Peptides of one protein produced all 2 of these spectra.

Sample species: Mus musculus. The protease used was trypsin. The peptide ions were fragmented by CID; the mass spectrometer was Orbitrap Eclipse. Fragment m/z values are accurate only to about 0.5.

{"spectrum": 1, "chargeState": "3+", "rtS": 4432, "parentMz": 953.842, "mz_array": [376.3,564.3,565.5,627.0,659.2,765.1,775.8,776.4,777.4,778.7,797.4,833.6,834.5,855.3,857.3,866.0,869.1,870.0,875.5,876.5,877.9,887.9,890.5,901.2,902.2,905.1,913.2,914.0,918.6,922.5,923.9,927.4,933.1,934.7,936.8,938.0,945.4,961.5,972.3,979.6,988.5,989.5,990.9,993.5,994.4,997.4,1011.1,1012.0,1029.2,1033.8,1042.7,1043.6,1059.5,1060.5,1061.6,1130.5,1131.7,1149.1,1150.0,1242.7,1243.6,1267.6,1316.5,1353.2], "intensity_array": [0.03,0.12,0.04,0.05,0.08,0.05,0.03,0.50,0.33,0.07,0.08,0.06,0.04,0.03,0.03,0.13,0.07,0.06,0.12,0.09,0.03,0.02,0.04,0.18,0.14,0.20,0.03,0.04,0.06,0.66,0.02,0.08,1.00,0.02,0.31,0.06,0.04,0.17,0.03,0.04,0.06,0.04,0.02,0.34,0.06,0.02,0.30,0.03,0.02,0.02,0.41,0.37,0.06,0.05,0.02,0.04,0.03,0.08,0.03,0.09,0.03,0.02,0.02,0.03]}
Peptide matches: {"(+229.16)-M(+15.99)PSK(+229.16)PGEDFEHAALVPDTSK(+229.16)": "very high, 99%"}
Ion assignments:
| m/z | ion |
|---|---|
| 376.3 | y1 |
| 564.3 | y3 |
| 776.4 | y5 |
| 875.5 | y6 |
| 988.5 | y7 |
| 1059.5 | y8 |
| 1130.5 | y9 |
| 1267.6 | y10 |
| 918.6 | b4 |
| 659.2 | b8 2+ |
| 901.2 | b12 2+ |
| 936.8 | b13 2+ |
| 993.5 | b14 2+ |
| 1042.7 | b15 2+ |
| 565.5 | y3 M+1 |
| 989.5 | y7 M+1 |
| 1060.5 | y8 M+1 |
| 1131.7 | y9 M+1 |

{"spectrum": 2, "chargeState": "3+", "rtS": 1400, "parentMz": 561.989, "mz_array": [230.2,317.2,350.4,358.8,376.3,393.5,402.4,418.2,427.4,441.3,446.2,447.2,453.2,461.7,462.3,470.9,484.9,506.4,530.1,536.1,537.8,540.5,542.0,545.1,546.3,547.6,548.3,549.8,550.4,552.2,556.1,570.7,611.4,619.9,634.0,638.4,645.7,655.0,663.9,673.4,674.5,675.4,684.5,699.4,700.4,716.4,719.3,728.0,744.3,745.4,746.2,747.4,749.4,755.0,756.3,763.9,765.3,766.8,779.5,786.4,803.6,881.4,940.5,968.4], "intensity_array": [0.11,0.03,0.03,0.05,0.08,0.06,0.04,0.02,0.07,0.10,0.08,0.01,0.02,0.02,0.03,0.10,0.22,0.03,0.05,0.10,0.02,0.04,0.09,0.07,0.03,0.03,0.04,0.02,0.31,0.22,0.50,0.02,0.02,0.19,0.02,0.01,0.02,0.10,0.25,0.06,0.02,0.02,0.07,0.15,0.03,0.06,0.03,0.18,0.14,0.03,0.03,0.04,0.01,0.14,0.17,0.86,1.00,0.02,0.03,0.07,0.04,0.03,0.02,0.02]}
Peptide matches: {"(+229.16)-SEVQAHSPSRK(+229.16)": "very high, 99%"}
Ion assignments:
| m/z | ion |
|---|---|
| 376.3 | y1 |
| 716.4 | y4 |
| 803.6 | y5 |
| 402.4 | y5 2+ |
| 940.5 | y6 |
| 470.9 | y6 2+ |
| 506.4 | y7 2+ |
| 619.9 | y9 2+ |
| 684.5 | y10 2+ |
| 317.2 | b1 |
| 446.2 | b2 |
| 673.4 | b4 |
| 744.3 | b5 |
| 881.4 | b6 |
| 441.3 | b6 2+ |
| 968.4 | b7 |
| 484.9 | b7 2+ |
| 655.0 | b10 2+ |
| 699.4 | y4-NH3 |
| 418.2 | a2 |
| 556.1 | p-H2O 3+ |
| 447.2 | b2 M+1 |
| 674.5 | b4 M+1 |
| 700.4 | y4-NH3 M+1 |
| 745.4 | b5 M+1 |

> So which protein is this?
Microtubule-associated protein 2 (Map2, P20357).